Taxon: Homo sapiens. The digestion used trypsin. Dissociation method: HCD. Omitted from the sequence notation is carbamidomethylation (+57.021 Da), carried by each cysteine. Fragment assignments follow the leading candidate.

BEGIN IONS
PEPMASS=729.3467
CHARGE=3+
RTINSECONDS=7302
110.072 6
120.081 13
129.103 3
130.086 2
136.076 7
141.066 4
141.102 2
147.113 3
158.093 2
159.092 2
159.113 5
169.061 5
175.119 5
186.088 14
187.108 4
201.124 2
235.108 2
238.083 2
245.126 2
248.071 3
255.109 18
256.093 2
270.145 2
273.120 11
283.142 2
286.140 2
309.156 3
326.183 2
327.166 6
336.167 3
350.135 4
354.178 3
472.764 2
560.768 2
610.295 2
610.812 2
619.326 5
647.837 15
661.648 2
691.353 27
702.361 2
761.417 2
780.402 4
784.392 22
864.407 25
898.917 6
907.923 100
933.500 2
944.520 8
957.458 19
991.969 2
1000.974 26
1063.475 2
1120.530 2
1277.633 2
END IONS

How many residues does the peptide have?
The peptide is 21 residues long.

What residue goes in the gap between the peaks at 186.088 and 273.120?
The gap amounts to 87.032; the matching residue is serine (S) at residue mass 87.032.

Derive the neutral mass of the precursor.
The expression (m/z − 1.00728) × 3 evaluates to 2185.018 Da.

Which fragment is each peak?
175.119 → y1 +R
610.295 → y6
780.402 → y8 +GL
619.326 → y12++
647.837 → y13++ +G
691.353 → y14++ +S
784.392 → y15++ +W
864.407 → y16++ +C
907.923 → y17++ +S
957.458 → y18++ +V
1000.974 → y19++ +S
186.088 → b2 +AN
273.120 → b3 +S
610.812 → y12-NH3++
1277.633 → y13-NH3
898.917 → y17-H2O++
991.969 → y19-H2O++
169.061 → b2-NH3
255.109 → b3-H2O
256.093 → b3-NH3
354.178 → b4-H2O
158.093 → a2
245.126 → a3
159.113 → internal-SV-CO
187.108 → internal-SV
235.108 → internal-SF
248.071 → internal-SC
120.081 → immonium F
159.092 → immonium W

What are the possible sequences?
ANSVSCWSGPGFRGLGSFGSR
Certainty: 0.99

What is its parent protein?
Keratin, type II cuticular Hb4 (KRT84, Q9NSB2), residues 33 to 53.

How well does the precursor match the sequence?
The mass error is +2.7 ppm, as the calculated m/z is 729.3447.

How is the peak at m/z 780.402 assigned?
The ion observed at m/z 780.402 is y8. It represents the last 8 residues (GLGSFGSR), charge 1+.

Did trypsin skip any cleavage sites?
n = 1; after R13.